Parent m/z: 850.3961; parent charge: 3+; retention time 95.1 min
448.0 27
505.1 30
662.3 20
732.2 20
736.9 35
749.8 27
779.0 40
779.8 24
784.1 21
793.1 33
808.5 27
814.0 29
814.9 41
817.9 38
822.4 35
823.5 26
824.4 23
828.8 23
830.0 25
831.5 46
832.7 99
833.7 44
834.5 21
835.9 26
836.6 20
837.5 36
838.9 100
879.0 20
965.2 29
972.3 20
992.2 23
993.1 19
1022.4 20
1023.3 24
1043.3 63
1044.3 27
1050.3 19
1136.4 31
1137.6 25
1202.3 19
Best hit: DAQNTFAMLTTFNEIDMTNLMK [low]
Neutral mass: 2548.166 Da
Fragment assignments:
448.0 27 ?
505.1 30 y4
662.3 20 b12-H2O²⁺
732.2 20 ?
736.9 35 ?
749.8 27 ?
779.0 40 ?
779.8 24 y13²⁺
784.1 21 b14-H2O²⁺
793.1 33 b14²⁺
808.5 27 ?
814.0 29 ?
814.9 41 ?
817.9 38 ?
822.4 35 ?
823.5 26 ?
824.4 23 ?
828.8 23 ?
830.0 25 ?
831.5 46 ?
832.7 99 ?
833.7 44 ?
834.5 21 ?
835.9 26 y14²⁺
836.6 20 ?
837.5 36 ?
838.9 100 ?
879.0 20 ?
965.2 29 ?
972.3 20 ?
992.2 23 ?
993.1 19 ?
1022.4 20 ?
1023.3 24 b18²⁺
1043.3 63 ?
1044.3 27 ?
1050.3 19 ?
1136.4 31 b20²⁺
1137.6 25 ?
1202.3 19 b21²⁺

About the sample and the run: The peptides result from digestion with trypsin. Fragmentation | CID. Fragment tolerance: 0.5 m/z.